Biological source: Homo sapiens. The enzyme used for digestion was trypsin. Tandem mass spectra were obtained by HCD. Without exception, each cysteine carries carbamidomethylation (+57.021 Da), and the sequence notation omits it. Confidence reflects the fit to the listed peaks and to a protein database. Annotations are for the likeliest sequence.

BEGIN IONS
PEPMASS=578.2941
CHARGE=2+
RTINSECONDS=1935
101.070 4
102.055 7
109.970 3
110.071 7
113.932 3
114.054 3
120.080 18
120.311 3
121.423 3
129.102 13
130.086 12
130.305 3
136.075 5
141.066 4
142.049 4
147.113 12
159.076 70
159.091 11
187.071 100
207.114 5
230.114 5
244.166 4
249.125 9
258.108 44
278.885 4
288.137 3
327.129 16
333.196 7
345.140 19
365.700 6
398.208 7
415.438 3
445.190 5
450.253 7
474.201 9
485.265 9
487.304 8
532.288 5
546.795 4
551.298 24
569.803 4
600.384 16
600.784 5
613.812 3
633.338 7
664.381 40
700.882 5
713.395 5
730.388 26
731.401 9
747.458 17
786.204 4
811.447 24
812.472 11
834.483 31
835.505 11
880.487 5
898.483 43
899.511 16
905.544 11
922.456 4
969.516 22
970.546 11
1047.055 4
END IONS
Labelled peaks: 147.113 (y1); 450.253 (y3); 551.298 (y4); 664.381 (y5); 811.447 (y6); 898.483 (y7); 969.516 (y8); 485.265 (y8(2+)); 187.071 (b2); 258.108 (b3); 345.140 (b4); 129.102 (y1-H2O); 130.086 (y1-NH3); 600.384 (y5-CH4SO); 834.483 (y7-CH4SO); 327.129 (b4-H2O); 474.201 (b5-H2O); 159.076 (a2); 230.114 (a3); 120.080 (imm F)
First choice: DAASFLTRM[+15.9949]K
Confidence: 99%
PTMs: oxidation on M9; Molecular formula: C49H82N14O16S; Mass error: -1.5 ppm; Intensity explained: 65%; Cleavages seen: 7 of 9; Observed mass: 1154.574 Da; Residues the ladder does not order: D1-A2, R8-M9